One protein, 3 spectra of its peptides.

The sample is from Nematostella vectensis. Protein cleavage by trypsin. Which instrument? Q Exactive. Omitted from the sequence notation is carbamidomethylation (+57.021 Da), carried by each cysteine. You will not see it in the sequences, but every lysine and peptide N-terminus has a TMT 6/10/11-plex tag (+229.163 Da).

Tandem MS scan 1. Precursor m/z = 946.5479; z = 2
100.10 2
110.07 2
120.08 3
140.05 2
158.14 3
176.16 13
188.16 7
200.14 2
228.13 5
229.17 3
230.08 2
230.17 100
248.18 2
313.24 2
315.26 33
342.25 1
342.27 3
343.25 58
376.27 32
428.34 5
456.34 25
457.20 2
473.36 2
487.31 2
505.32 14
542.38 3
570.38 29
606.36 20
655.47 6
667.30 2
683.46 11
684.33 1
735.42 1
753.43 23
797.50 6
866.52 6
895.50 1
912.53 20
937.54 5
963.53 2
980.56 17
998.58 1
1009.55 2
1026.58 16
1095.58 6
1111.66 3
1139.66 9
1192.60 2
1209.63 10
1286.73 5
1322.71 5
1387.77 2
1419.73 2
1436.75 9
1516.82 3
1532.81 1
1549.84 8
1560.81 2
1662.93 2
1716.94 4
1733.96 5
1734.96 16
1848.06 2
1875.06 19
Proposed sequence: IINLNDNIFTEK
Certainty: very high
Annotation: 120.08 = imm. F; 200.14 = int IN-CO; 228.13 = int IN; 230.08 = int ND; 230.17 = intact tag; 315.26 = a1; 343.25 = b1; 376.27 = y1; 428.34 = a2; 456.34 = b2; 457.20 = int NLND; 487.31 = y2-H2O; 505.32 = y2; 542.38 = a3; 570.38 = b3; 606.36 = y3; 655.47 = a4; 683.46 = b4; 735.42 = y4-H2O; 753.43 = y4; 797.50 = b5; 866.52 = y5; 895.50 = b6-NH3; 912.53 = b6; 937.54 = parent-H2O^2; 963.53 = y6-NH3; 980.56 = y6; 998.58 = a7; 1009.55 = b7-NH3; 1026.58 = b7; 1095.58 = y7; 1111.66 = a8; 1139.66 = b8; 1192.60 = y8-NH3; 1209.63 = y8; 1286.73 = b9; 1322.71 = y9; 1387.77 = b10; 1419.73 = y10-NH3; 1436.75 = y10; 1516.82 = b11; 1532.81 = y11-NH3; 1549.84 = y11

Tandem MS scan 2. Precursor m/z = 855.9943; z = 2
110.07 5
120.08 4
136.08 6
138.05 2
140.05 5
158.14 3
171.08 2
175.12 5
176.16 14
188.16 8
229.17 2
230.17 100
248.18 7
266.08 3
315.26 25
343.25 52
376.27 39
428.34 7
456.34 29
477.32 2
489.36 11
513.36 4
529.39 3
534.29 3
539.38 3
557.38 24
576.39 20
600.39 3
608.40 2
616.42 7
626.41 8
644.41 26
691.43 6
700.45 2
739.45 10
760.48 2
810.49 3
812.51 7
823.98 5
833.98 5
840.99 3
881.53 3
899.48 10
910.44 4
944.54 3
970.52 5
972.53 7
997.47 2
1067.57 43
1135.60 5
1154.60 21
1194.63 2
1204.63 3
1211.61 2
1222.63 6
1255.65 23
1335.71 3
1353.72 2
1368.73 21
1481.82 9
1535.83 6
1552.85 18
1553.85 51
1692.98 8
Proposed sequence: LLTSPACYSLK
Certainty: very high
Annotation: 136.08 = imm. Y; 230.17 = intact tag; 315.26 = a1; 343.25 = b1; 376.27 = y1; 428.34 = a2; 456.34 = b2; 489.36 = y2; 529.39 = a3; 534.29 = y7^2; 539.38 = b3-H2O; 557.38 = b3; 576.39 = y3; 616.42 = a4; 626.41 = b4-H2O; 644.41 = b4; 739.45 = y4; 812.51 = b6; 899.48 = y5; 944.54 = a7; 970.52 = y6; 972.53 = b7; 1067.57 = y7; 1135.60 = b8; 1154.60 = y8; 1194.63 = a9; 1222.63 = b9; 1255.65 = y9; 1335.71 = b10; 1368.73 = y10

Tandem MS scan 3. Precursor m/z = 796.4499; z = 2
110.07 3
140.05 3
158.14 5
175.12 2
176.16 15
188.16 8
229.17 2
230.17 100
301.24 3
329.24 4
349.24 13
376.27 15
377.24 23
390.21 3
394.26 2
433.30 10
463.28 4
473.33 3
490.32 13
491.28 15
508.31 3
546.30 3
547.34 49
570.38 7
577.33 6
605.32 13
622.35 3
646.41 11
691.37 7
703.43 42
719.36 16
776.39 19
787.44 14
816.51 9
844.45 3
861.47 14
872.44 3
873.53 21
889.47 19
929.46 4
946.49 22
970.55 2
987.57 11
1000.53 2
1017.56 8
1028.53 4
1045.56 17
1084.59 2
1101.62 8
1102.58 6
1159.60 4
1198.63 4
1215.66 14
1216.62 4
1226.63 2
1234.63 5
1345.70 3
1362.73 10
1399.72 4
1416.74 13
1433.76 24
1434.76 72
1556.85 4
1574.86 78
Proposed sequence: FNNNGLGVGGGK
Certainty: very high
Annotation: 230.17 = intact tag; 349.24 = a1; 376.27 = y1; 377.24 = b1; 433.30 = y2; 463.28 = a2; 490.32 = y3; 491.28 = b2; 547.34 = y4; 577.33 = a3; 605.32 = b3; 646.41 = y5; 691.37 = a4; 703.43 = y6; 719.36 = b4; 776.39 = b5; 787.44 = parent-H2O^2; 816.51 = y7; 861.47 = a6; 872.44 = b6-NH3; 873.53 = y8; 889.47 = b6; 929.46 = b7-NH3; 946.49 = b7; 970.55 = y9-NH3; 987.57 = y9; 1017.56 = a8; 1028.53 = b8-NH3; 1045.56 = b8; 1101.62 = y10; 1102.58 = b9; 1159.60 = b10; 1215.66 = y11; 1216.62 = b11

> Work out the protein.
Ran GTPase-activating protein 1 (NEMVEDRAFT_v1g218953, A7SXB3).

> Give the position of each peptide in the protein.
LLTSPACYSLK (138-148), FNNNGLGVGGGK (152-163), IINLNDNIFTEK (243-254).

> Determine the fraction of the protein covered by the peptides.
They cover 35 of 355 residues (10%).